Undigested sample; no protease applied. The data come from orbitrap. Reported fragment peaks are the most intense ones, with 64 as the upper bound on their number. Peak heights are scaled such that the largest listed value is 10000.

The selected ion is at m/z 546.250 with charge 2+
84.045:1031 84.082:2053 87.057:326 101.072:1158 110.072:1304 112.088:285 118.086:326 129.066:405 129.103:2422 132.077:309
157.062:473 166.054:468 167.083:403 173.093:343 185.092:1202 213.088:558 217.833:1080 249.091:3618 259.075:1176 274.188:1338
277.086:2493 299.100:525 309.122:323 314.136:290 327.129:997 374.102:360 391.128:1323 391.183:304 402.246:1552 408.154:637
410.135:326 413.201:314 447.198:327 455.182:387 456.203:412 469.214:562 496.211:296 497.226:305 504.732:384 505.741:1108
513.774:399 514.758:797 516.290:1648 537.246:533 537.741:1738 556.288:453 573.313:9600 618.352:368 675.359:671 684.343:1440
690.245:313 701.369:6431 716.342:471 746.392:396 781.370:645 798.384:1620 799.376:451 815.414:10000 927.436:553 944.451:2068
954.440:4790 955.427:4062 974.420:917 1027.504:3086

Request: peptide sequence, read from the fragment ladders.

Precursor (2+) at m/z 546.250: neutral mass 1090.485 Da.

Here is the y series, read from the C-terminus and starting from water plus a proton (19.018):
y1 118.086: +99.068 = V
y2 274.188: +156.102 = R
y3 402.246: +128.058 = Q
y4 516.290: +114.044 = N
y5 573.313: +57.023 = G
y6 701.369: +128.056 = Q
y7 815.414: +114.045 = N
y8 944.451: +129.037 = E
Beyond the last y ion, up to the whole peptide (MH+): 147.04 = M(+15.99)

Starting from a proton (1.007), the b series reads from the N-terminus:
b2 277.086: +276.079 = a mass that would fit E + M(+15.99)
b3 391.128: +114.042 = N
b? 690.245: +299.117 = an unresolved gap
b? 974.420: +284.175 = a mass that would fit Q + R
From the last b ion to the whole peptide (MH+ - H2O): 99.06 = V

The peptide in the match is M[Oxidation]ENQGNQRV, at 1090.483 Da by calculation.

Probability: 0.99
Labelled peaks: 118.086: y1 +V | 274.188: y2 +R | 402.246: y3 +Q | 516.290: y4 +N | 573.313: y5 +G | 701.369: y6 +Q | 815.414: y7 +N | 944.451: y8 +E | 277.086: b2 +M[Oxidation]E | 391.128: b3 +N | 690.245: b6 +QGN | 974.420: b8 +QR | 556.288: y5-NH3 | 684.343: y6-NH3 | 798.384: y7-NH3 | 927.436: y8-NH3 | 213.088: b2-CH4SO | 259.075: b2-H2O | 327.129: b3-CH4SO | 374.102: b3-NH3 | 249.091: a2 | 537.246: precursor-H2O^2+ | 537.741: precursor-NH3^2+ | 84.045: immonium E-H2O | 87.057: immonium N | 101.072: immonium Q | 112.088: immonium R-NH3